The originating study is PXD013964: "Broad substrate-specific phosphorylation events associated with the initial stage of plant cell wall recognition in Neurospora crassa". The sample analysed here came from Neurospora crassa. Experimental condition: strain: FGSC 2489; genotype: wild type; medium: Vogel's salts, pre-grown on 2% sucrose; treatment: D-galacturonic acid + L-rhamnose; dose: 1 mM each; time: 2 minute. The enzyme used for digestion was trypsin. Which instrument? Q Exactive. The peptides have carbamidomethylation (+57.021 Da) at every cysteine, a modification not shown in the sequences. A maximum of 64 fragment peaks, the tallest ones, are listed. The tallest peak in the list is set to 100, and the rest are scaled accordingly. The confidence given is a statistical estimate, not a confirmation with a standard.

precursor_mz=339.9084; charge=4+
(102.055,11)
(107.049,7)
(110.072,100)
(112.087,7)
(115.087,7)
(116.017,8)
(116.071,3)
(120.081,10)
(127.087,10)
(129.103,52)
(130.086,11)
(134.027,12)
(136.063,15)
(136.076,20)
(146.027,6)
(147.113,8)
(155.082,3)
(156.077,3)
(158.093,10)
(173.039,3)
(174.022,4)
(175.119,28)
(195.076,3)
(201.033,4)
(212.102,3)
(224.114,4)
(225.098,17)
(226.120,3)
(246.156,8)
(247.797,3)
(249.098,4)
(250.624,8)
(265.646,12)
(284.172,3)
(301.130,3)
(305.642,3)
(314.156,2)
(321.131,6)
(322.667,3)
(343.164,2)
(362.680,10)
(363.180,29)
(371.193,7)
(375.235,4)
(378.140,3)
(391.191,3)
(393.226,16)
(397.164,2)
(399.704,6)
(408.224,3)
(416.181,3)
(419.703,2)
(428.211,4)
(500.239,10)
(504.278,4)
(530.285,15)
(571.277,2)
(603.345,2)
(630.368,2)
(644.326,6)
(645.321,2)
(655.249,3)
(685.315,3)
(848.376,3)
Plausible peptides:
* LEEHYNAHGMR [0.99]
Mods: none | Formula: C57H85N19O18S | Precursor error: +0.3 ppm | Share of listed intensity explained: 42% | Bond coverage: 6 of 10 | Taxon: Neurospora crassa | Order taken from the database: L1-H4, G9-M10
Interpreted peaks: imm. E 102.055, imm. H 110.072, imm. R-NH3 112.087, imm. Y 136.076, y1-NH3+ 158.093, y1+ 175.119, y4++ 250.624, y6++ 343.164, y3+ 363.180, internal AHGM 397.164, y7-NH3++ 416.181, y4+ 500.239, y5+ 571.277, y6+ 685.315, y7+ 848.376